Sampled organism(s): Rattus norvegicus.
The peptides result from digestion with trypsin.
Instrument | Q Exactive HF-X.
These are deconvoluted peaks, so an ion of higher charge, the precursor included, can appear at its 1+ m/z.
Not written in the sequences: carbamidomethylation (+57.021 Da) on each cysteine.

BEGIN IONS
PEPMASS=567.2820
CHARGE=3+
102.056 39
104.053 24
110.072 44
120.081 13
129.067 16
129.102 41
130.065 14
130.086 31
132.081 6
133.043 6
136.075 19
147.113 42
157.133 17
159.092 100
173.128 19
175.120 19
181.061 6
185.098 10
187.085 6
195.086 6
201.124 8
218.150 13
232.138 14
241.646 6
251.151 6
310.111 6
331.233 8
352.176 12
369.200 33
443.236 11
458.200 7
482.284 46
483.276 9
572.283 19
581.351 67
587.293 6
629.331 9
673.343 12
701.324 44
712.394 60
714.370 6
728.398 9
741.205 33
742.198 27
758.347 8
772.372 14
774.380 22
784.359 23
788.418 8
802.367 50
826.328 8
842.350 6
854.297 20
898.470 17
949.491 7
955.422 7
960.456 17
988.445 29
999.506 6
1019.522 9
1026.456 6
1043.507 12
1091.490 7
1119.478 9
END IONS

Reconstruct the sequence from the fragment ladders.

Precursor: m/z 567.2820; charge: 3+; neutral mass: 1698.824 Da.

y series from the C-terminal end, starting value H2O + H+ (19.018):
y1 175.120: +156.102 = R
y2 232.138: +57.018 = G
y3 369.200: +137.062 = H
y4 482.284: +113.084 = L/I
y5 581.351: +99.067 = V
y6 712.394: +131.043 = M
y7 898.470: +186.076 = W
y8 999.506: +101.036 = T
Intact peptide (MH+) less the final y ion: 700.33 = an unresolved gap

b ladder as read from the N-terminus, with a proton (1.007) as the base:
b 443.236: +442.229 = an unresolved gap
b 572.283: +129.047 = E
b 701.324: +129.041 = E
b 802.367: +101.043 = T
b 988.445: +186.078 = W
b 1119.478: +131.033 = M

Result: [442.229 Da]EETWMVLHGR, incomplete where a mass is shown. L = Leu or Ile.

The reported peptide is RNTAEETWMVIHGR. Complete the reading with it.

442.229 = RNTA (calculated 442.229)
Calculated mass 1698.826 Da; observed 1698.824 Da.

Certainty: near certain
Ions assigned:
m/z 102.056: imm(E)
m/z 104.053: imm(M)
m/z 110.072: imm(H)
m/z 159.092: imm(W)
m/z 175.120: y1
m/z 195.086: internal HG
m/z 232.138: y2
m/z 241.646: y4^2
m/z 251.151: internal IH
m/z 352.176: y3-NH3
m/z 369.200: y3
m/z 443.236: b4
m/z 482.284: y4
m/z 572.283: b5
m/z 581.351: y5
m/z 701.324: b6
m/z 712.394: y6
m/z 772.372: y13^2
m/z 784.359: b7-H2O
m/z 802.367: b7
m/z 898.470: y7
m/z 960.456: a8
m/z 988.445: b8
m/z 999.506: y8
m/z 1091.490: a9
m/z 1119.478: b9